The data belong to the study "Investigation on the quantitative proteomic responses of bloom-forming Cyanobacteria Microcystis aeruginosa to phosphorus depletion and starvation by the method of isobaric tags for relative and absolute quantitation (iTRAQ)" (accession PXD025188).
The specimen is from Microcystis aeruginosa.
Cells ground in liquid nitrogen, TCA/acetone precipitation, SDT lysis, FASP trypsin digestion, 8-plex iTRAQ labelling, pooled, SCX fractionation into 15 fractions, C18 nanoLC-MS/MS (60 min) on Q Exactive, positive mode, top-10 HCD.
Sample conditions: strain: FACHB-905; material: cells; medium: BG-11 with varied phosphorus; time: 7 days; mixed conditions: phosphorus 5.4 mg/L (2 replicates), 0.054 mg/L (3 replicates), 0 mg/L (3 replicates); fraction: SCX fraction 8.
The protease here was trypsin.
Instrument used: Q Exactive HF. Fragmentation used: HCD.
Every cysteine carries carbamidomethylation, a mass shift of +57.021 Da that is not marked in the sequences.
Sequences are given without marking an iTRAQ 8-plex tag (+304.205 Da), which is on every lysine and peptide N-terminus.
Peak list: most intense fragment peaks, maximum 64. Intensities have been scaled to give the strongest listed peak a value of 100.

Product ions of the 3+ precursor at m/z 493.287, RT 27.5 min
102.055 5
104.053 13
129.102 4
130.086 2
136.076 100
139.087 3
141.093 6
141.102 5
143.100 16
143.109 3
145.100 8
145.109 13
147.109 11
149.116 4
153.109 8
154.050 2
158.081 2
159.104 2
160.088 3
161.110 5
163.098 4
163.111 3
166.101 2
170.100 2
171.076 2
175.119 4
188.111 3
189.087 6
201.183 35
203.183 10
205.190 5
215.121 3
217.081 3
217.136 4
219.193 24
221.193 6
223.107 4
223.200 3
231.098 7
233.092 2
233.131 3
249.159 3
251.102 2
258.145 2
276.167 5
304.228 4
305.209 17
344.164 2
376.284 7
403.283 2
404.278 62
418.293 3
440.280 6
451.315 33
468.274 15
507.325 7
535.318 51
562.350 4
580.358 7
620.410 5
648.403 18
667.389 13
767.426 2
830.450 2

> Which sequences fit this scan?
{"VMLYSEK": "high"}

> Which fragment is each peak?
mz,ion
136.076,imm(Y)
404.278,b1
535.318,b2
451.315,y1
648.403,b3
305.209,cleaved tag
104.053,imm(M)
667.389,y3
507.325,a2
580.358,y2
376.284,a1
189.087,int(SE-CO)
620.410,a3
102.055,imm(E)
562.350,y2-H2O
223.107,int(YS-CO)
217.081,int(SE)
233.092,int(YS-H2O)
251.102,int(YS)
830.450,y4